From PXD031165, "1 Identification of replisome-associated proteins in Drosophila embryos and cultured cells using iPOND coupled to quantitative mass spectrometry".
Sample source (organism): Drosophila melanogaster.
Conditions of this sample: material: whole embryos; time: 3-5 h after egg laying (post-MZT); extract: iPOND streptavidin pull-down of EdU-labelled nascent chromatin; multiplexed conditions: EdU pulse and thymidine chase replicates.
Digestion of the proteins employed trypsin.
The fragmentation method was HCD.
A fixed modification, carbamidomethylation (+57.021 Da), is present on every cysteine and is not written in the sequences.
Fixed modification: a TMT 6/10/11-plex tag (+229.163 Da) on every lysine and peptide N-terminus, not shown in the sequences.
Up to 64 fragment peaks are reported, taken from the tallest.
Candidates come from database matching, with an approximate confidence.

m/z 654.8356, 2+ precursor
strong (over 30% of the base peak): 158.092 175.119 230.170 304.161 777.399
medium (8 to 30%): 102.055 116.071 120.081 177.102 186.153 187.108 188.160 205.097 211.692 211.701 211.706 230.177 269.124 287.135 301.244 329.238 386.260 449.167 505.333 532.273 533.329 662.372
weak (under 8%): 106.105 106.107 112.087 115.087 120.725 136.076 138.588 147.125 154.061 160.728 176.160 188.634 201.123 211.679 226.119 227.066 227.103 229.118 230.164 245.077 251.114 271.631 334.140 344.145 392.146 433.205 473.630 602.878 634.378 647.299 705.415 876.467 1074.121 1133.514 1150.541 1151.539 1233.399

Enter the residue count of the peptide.
The peptide has 9 residues.

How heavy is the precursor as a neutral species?
1307.657 Da, obtained as 2 × (m/z − 1.00728).

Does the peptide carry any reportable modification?
Nope.

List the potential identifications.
{"VGFEDVEER": "confident, 99%"}

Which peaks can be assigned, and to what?
230.170: tag ion | 175.119: y1 | 777.399: b5 | 304.161: y2 | 158.092: y1-NH3 | 532.273: y4 | 120.081: imm(F) | 301.244: a1 | 177.102: int. GF-CO | 205.097: int. GF | 533.329: b3 | 386.260: b2 | 329.238: b1 | 102.055: imm(E) | 662.372: b4 | 505.333: a3 | 449.167: int. GFED | 287.135: y2-NH3 | 229.118: int. VE | 112.087: imm(R-NH3) | 876.467: b6 | 392.146: int. FED | 647.299: y5 | 201.123: int. VE-CO | 245.077: int. ED | 334.140: int. GFE | 344.145: int. EDV | 433.205: y3 | 227.066: int. ED-H2O | 634.378: a4

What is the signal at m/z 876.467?
The signal at m/z 876.467 is annotated b6: the first 6 residues (VGFEDV), charge 1+.

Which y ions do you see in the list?
y1, y2, y3, y4 and y5.

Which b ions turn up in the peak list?
b1, b2, b3, b4, b5 and b6.

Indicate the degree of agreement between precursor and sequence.
Theory gives m/z 654.8353; the error is then +0.5 ppm.